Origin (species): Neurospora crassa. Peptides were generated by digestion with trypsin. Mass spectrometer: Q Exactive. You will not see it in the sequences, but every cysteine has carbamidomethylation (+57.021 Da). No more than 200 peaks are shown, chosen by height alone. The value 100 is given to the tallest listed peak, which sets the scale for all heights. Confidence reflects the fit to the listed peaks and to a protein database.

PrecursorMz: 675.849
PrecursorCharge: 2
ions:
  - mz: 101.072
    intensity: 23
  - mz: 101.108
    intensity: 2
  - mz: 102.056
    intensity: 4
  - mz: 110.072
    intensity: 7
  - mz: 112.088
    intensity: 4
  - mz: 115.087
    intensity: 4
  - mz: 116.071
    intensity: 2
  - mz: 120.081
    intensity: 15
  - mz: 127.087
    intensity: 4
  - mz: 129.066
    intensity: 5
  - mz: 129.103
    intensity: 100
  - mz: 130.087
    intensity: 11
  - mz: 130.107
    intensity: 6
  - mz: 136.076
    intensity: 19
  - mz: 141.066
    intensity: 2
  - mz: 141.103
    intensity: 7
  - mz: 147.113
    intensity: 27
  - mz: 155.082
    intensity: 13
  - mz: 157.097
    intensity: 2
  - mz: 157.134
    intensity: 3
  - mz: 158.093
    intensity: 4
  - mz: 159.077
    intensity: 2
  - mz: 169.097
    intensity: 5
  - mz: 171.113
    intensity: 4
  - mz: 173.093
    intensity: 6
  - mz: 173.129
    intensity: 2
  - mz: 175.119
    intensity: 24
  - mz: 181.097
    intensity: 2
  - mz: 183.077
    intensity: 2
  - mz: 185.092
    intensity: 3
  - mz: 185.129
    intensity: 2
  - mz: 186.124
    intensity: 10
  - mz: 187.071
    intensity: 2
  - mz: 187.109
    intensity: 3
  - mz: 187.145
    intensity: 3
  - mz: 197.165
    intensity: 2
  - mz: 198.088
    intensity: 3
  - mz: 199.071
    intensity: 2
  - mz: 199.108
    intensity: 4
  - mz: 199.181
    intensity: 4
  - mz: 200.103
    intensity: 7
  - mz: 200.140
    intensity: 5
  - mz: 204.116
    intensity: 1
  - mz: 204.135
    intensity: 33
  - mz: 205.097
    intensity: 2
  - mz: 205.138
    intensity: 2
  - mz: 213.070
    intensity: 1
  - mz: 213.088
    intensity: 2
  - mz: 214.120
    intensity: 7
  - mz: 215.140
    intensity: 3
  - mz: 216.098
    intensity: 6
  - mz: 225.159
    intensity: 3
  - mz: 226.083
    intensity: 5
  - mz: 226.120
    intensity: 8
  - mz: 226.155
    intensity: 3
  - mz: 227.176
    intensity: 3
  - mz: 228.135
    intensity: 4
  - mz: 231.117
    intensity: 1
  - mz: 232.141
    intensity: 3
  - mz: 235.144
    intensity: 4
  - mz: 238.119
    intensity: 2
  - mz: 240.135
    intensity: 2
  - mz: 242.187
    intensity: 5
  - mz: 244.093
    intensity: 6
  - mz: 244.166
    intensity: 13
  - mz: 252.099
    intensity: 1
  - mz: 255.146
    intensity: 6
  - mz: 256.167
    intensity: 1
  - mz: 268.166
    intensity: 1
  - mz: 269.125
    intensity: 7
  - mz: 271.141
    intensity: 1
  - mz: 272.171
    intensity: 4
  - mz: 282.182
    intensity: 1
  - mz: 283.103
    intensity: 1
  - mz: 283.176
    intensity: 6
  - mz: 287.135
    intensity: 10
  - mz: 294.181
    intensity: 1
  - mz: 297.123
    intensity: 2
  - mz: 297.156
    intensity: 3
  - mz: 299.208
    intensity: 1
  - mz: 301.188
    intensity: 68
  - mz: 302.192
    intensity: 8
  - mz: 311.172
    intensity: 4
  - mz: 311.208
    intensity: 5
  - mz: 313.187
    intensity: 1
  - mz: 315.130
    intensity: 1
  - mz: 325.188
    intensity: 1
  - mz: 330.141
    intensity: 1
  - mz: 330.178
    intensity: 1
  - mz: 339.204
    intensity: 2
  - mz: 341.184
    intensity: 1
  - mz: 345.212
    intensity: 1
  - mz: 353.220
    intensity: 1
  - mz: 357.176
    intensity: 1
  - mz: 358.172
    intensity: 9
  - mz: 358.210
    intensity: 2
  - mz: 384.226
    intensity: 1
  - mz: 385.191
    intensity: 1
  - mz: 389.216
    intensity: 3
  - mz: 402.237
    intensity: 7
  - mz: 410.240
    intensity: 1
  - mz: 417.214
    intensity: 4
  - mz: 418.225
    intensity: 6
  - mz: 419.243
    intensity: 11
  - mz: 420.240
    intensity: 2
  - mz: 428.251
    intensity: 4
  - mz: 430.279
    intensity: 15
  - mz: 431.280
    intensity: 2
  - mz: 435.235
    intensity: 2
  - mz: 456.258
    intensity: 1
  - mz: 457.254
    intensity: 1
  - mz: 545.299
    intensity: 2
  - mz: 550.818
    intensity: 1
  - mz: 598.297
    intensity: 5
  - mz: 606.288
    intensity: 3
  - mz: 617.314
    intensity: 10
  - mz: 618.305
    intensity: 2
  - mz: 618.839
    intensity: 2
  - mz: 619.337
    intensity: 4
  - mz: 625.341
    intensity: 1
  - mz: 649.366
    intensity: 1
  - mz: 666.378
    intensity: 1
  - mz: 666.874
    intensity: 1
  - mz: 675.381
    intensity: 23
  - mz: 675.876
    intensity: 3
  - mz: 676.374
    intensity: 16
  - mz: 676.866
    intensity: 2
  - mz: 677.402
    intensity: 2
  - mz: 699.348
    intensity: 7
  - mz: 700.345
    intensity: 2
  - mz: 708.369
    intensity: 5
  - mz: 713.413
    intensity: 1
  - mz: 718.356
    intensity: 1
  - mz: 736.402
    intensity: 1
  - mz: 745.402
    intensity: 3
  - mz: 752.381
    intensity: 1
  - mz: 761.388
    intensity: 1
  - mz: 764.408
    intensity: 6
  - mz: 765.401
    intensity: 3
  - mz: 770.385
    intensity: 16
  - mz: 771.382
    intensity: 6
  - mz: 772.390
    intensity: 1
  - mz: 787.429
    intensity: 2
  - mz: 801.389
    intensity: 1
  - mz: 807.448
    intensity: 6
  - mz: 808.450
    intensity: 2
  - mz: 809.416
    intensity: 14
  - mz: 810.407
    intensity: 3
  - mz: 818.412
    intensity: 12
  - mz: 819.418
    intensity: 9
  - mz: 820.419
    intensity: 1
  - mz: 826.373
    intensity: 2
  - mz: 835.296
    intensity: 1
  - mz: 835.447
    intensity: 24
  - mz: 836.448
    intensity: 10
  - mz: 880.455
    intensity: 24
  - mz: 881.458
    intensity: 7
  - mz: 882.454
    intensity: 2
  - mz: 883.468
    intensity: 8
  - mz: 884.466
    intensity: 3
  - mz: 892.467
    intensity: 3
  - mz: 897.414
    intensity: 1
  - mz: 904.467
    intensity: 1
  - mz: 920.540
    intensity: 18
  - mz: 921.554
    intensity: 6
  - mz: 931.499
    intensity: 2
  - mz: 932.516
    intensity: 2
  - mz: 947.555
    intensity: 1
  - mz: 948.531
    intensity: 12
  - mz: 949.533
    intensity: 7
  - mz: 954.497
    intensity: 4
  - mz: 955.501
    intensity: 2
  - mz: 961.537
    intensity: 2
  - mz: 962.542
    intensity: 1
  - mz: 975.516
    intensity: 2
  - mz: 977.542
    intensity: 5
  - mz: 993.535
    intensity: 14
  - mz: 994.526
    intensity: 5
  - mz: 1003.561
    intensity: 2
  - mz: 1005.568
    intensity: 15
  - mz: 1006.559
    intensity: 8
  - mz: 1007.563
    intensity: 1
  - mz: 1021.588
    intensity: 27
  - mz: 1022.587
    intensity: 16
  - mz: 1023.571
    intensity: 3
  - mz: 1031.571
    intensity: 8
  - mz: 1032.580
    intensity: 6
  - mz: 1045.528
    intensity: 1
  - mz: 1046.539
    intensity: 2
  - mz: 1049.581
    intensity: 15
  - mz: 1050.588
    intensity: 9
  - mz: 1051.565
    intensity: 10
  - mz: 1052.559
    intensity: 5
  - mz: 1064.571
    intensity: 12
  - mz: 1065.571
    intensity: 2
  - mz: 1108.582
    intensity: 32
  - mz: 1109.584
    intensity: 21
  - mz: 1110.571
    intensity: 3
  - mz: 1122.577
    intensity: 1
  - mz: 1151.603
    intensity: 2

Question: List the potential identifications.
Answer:
1) ASQALATYDAAIR (90%)

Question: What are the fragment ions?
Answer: y8 at 880.455, y1 at 175.119, Q immonium at 101.072, Y immonium at 136.076, y4 at 430.279, y9 at 993.535, y7 at 809.416, y10 at 1064.571, b3 at 287.135, b4 at 358.172, y8 13C at 881.458, b3-H2O at 269.125, y6 at 708.369, y1-NH3 at 158.093, R-NH3 immonium at 112.088, b2 at 159.077, y5 at 545.299, y9-H2O at 975.516, y8 13C2 at 882.454, y10 13C at 1065.571, y4 13C at 431.280, b2-H2O at 141.066, a4 at 330.178